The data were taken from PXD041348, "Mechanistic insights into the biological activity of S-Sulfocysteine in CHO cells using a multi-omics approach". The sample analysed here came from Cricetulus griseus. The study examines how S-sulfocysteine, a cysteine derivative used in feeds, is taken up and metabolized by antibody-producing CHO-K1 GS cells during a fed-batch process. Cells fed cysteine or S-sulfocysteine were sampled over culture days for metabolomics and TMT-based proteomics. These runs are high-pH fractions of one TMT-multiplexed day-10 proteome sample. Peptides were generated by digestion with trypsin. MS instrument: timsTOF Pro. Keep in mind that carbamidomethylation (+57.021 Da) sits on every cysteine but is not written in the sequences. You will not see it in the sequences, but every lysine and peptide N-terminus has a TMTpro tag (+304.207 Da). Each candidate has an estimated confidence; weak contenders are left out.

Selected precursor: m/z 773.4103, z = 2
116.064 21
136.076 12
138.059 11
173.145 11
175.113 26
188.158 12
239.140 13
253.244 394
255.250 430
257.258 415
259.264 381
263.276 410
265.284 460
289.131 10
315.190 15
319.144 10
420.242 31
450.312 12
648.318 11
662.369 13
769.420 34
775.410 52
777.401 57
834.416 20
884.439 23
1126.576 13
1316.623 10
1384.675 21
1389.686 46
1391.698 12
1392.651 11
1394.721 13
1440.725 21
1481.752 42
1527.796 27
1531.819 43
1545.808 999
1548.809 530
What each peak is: y4 769.420, y7 +LED 1126.576, b1 +D 420.242, b3 +LE 662.369, b4 +D 777.401, b5 +G 834.416, parent 1545.808
Possible peptides:
* DLEDGTCK (possible)